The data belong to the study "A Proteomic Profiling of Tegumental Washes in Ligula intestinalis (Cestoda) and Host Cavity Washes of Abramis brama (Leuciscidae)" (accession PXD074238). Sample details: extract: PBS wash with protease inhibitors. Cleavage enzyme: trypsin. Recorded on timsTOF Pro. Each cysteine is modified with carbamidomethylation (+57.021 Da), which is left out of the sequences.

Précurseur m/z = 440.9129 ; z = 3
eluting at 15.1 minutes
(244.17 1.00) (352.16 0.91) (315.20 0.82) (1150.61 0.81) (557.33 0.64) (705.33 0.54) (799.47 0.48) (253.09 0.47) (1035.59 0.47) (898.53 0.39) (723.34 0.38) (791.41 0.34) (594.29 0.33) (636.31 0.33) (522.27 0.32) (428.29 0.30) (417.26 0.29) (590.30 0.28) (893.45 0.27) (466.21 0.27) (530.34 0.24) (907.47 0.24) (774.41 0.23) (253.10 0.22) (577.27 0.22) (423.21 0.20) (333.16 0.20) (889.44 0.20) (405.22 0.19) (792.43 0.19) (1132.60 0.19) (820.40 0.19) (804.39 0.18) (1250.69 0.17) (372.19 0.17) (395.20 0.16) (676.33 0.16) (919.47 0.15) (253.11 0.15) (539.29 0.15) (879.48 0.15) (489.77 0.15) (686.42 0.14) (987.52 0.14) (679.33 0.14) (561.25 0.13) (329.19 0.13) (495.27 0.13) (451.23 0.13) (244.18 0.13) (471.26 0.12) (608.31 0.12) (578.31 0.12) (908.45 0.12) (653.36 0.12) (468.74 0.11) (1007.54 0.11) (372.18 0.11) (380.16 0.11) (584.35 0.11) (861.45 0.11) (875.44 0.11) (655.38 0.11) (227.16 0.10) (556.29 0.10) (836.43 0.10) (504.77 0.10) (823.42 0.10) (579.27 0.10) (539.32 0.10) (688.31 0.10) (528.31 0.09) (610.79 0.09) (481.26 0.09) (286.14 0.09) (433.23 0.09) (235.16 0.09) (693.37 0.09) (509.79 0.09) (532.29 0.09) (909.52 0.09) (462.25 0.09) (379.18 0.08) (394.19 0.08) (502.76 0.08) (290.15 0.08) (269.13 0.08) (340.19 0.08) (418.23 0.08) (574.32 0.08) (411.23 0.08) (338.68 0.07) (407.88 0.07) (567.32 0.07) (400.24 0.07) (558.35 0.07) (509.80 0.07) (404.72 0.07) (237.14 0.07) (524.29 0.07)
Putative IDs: none found